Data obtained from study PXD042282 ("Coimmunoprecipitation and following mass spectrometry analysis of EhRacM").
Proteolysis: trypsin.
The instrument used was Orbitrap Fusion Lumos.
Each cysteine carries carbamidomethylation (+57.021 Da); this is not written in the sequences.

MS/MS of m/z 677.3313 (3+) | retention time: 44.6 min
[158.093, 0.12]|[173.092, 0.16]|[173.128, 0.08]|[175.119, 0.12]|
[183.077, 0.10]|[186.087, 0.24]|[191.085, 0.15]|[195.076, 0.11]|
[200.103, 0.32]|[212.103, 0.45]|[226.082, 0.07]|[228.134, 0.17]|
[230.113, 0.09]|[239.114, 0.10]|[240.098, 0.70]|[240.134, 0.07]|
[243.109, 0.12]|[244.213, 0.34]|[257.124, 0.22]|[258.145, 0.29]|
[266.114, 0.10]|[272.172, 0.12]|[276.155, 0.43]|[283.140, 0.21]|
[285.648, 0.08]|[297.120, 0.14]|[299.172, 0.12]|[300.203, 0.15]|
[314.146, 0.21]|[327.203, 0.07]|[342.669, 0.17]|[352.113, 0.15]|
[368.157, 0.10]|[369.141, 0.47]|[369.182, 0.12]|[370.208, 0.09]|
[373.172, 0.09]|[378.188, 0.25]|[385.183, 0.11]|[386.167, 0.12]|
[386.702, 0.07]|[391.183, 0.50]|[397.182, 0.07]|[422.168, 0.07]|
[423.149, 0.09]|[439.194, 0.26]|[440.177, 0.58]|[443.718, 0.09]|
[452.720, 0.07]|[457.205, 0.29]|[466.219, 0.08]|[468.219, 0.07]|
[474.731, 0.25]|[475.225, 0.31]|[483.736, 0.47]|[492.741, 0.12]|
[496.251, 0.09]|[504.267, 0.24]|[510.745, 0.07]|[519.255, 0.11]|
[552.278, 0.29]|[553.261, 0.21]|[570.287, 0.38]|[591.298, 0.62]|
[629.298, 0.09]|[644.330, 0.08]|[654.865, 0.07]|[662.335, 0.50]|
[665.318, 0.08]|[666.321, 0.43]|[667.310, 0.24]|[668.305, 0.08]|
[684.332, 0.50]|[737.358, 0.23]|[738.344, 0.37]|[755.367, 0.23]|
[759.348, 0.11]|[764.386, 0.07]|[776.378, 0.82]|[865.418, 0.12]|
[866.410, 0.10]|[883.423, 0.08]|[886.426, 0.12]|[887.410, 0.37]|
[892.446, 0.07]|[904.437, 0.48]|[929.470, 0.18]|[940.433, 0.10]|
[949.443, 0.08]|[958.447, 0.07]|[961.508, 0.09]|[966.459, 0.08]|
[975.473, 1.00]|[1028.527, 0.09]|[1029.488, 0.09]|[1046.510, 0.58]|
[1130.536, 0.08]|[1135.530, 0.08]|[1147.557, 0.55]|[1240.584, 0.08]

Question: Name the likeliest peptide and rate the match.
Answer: QQEALNAQTAAQNASIDEK
Match confidence: 99%

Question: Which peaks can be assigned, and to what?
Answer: 276.155 -> y2, 391.183 -> y3, 504.267 -> y4, 591.298 -> y5, 662.335 -> y6, 776.378 -> y7, 904.437 -> y8, 452.720 -> y8(2+), 975.473 -> y9, 1046.510 -> y10, 1147.557 -> y11, 257.124 -> b2, 386.167 -> b3, 457.205 -> b4, 570.287 -> b5, 684.332 -> b6, 755.367 -> b7, 883.423 -> b8, 258.145 -> y2-H2O, 373.172 -> y3-H2O, 644.330 -> y6-H2O, 759.348 -> y7-NH3, 886.426 -> y8-H2O, 887.410 -> y8-NH3, 443.718 -> y8-H2O(2+), 958.447 -> y9-NH3, 1029.488 -> y10-NH3, 1130.536 -> y11-NH3, 665.318 -> y13-NH3(2+), 239.114 -> b2-H2O, 240.098 -> b2-NH3, 368.157 -> b3-H2O, 369.141 -> b3-NH3, 439.194 -> b4-H2O, 440.177 -> b4-NH3, 552.278 -> b5-H2O, 553.261 -> b5-NH3, 666.321 -> b6-H2O, 667.310 -> b6-NH3, 737.358 -> b7-H2O, 738.344 -> b7-NH3, 865.418 -> b8-H2O, 966.459 -> b9-H2O, 158.093 -> internal NA-CO, 173.092 -> internal TA, 186.087 -> internal NA, 200.103 -> internal AQ, 212.103 -> internal QT-H2O, 228.134 -> internal LN, 230.113 -> internal QT, 243.109 -> internal QN, 299.172 -> internal ALN, 314.146 -> internal NAQ, 370.208 -> internal ALNA, 385.183 -> internal AAQN

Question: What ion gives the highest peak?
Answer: Ion y9 is the peak at m/z 975.473: the last 9 residues (AQNASIDEK), charge 1+.